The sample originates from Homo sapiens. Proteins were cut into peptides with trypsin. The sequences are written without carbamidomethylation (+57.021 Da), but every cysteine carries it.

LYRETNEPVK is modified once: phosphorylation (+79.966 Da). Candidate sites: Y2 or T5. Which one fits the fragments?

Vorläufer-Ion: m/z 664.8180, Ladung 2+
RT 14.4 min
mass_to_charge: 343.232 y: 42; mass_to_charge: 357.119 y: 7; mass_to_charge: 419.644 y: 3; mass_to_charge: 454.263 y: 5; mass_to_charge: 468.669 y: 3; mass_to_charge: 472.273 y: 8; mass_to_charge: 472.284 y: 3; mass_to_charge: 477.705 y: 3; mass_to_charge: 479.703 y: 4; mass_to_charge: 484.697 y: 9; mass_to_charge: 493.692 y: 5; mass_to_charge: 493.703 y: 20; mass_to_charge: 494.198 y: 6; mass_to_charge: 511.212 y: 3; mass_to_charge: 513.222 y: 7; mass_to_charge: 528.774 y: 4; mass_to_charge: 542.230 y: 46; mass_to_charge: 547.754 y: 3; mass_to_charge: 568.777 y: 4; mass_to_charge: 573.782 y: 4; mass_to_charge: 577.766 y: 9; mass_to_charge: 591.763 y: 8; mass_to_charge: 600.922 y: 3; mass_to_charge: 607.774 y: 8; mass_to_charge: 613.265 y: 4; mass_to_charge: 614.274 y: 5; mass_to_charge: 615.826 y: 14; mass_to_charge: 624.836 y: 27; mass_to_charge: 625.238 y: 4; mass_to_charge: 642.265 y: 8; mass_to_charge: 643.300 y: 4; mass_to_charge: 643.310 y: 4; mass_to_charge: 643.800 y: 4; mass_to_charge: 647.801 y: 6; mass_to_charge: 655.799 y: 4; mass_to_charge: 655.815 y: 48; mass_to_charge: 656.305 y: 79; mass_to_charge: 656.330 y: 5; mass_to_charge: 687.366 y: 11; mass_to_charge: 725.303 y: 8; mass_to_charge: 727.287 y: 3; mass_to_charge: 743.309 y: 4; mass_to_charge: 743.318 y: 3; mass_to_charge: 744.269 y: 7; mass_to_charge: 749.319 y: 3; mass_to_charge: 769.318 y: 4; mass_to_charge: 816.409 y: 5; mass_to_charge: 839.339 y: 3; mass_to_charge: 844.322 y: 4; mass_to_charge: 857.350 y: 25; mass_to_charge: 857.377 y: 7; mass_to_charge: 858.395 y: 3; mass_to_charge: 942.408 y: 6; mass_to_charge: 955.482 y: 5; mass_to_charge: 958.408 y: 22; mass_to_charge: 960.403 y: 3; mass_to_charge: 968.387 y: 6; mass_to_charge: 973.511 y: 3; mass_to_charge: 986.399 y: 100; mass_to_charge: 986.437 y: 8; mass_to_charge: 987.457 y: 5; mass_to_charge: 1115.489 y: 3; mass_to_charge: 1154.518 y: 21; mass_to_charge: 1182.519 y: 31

Evidence: b2 at 357.119, b4 at 642.265 and y6 at 687.366. Fits Y2. Does not fit T5. The modified residue is Y2: LY(+79.97)RETNEPVK.

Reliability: 99%
Assignments:
343.23,y3
472.27,y4
687.37,y6
816.41,y7
357.12,b2
513.22,b3
642.27,b4
743.31,b5
857.35,b6
986.40,b7
493.70,b7^2
542.23,b8^2
1182.52,b9
591.76,b9^2
454.26,y4-18
955.48,y8-17
625.24,b4-17
725.30,b5-18
839.34,b6-18
968.39,b7-18
484.70,b7-18^2
614.27,a4
958.41,a7
1154.52,a9
615.83,parent-98^2
655.82,parent-18^2
656.31,parent-17^2